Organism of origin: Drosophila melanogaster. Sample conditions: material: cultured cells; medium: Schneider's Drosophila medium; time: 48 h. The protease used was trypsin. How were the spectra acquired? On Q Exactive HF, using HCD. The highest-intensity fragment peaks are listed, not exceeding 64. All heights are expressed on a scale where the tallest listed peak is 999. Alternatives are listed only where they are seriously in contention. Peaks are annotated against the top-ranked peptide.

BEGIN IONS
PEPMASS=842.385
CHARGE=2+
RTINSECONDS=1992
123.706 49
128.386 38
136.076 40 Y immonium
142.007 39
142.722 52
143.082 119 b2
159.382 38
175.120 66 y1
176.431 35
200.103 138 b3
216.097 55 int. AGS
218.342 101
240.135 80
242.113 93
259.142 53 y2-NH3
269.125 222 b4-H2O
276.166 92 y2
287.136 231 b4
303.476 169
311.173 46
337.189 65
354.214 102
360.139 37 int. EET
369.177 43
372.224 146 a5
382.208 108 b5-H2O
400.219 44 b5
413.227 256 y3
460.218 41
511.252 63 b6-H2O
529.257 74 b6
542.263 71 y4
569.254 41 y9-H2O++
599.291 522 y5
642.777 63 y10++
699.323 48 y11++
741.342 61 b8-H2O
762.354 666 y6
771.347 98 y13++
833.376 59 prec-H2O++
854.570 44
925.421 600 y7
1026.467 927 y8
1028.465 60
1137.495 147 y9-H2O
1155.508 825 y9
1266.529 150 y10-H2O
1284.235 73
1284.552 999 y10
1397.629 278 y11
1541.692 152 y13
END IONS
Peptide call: AAGSLEETYYGEHTR - very strong
Elemental formula: C72H106N20O27
Theoretical neutral mass: 1682.7536 Da
Intensity explained: 86%
Bonds covered: 13 of 14
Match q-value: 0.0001
From protein: LD10016p (Dmel\CG2004, Q9W3C3)
Protein positions: 194-208
Taxon: Drosophila melanogaster